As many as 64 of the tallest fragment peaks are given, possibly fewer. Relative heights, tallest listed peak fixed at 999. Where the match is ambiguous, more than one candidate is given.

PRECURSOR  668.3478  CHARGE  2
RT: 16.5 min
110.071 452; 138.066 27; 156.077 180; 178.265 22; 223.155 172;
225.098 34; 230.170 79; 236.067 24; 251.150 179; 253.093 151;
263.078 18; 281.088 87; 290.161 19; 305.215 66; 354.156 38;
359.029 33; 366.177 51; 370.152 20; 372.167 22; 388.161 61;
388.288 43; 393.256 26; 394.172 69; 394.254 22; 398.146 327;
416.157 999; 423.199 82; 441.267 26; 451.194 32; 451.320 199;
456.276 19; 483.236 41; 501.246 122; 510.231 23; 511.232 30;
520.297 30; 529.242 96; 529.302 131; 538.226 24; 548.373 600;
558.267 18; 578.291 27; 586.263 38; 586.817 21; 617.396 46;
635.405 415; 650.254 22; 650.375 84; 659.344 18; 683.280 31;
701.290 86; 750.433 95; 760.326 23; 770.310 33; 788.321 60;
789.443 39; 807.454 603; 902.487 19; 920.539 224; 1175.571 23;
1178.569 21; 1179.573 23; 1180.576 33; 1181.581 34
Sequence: YDHLGDSPK(tmtpro) (prob. 99%)
Mods: a TMTpro tag on K9
Elemental formula: C53[13C]7H91N13[15N]2O19
Calculated monoisotopic mass: 1334.6791 Da
Explained intensity: 82%
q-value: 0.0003
Protein match: NADH-ubiquinone oxidoreductase 75 kDa subunit, mitochondrial (Ndufs1, Q91VD9)
Residues: 442-450
Species: Mus musculus
Measured neutral mass: 1334.681 Da
Order not shown by the fragments: none
Peak assignments: 110.07 = imm(H), 223.16 = int HL-CO, 225.10 = int DH-CO, 251.15 = int HL, 253.09 = int DH, 305.22 = cleaved tag, 366.18 = int DHL, 388.16 = a3+, 398.15 = b3-H2O+, 416.16 = b3+, 423.20 = int DHLG, 451.32 = y1+, 501.25 = a4+, 511.23 = b4-H2O+, 520.30 = y7-H2O++, 529.24 = b4+, 529.30 = y7++, 548.37 = y2+, 558.27 = a5+, 586.26 = b5+, 586.82 = y8++, 617.40 = y3-H2O+, 635.41 = y3+, 659.34 = prec-H2O++, 683.28 = b6-H2O+, 701.29 = b6+, 750.43 = y4+, 760.33 = a7+, 770.31 = b7-H2O+, 788.32 = b7+, 789.44 = y5-H2O+, 807.45 = y5+, 920.54 = y6+

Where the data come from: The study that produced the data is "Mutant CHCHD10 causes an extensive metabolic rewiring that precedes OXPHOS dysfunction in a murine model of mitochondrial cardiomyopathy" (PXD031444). The biological source of the sample is Mus musculus. Sample details: material: heart. Proteolysis was carried out with trypsin. Instrument used: Orbitrap Fusion Lumos. Fragmentation used: HCD.